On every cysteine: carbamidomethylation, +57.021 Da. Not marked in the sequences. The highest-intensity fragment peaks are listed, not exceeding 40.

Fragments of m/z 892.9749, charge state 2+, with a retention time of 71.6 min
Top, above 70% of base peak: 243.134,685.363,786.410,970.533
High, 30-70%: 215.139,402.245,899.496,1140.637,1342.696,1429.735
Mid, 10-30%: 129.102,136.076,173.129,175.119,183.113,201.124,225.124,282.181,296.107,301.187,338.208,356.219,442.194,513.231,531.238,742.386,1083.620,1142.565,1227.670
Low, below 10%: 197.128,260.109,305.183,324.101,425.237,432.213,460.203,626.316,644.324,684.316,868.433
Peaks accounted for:
175.119  y1 +R
402.245  y3 +NL
685.363  y6 +PAD
786.410  y7 +T
899.496  y8 +I
970.533  y9 +A
1083.620  y10 +L
1140.637  y11 +G
1227.670  y12 +S
1342.696  y13 +N[Deamidated]
1429.735  y14 +S
243.134  b2 +EL
356.219  b3 +L
225.124  b2-H2O
338.208  b3-H2O
425.237  b4-H2O
684.316  b7-H2O
215.139  a2
173.129  int LS-CO
183.113  int LS-H2O
201.124  int LS
Peptide: ELLSN[Deamidated]SGLAITPADNLR
Confidence: 0.99
Other possibilities: none in contention
PTMs: deamidation on N5; Formula: C76H129N21O28; Explained intensity: 79%; Neutral mass: 1783.935 Da; Stretches of unproven order: E1-L2, P12-D14, N15-L16

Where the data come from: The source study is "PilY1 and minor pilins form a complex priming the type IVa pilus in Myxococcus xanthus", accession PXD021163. Sample organism: Myxococcus xanthus DK 1622. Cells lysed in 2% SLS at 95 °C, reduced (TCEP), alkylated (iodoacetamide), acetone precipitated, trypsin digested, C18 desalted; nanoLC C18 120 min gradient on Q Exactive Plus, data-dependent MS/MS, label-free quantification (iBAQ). Experimental condition: strain: DK1622 derivative. The sample was digested using trypsin.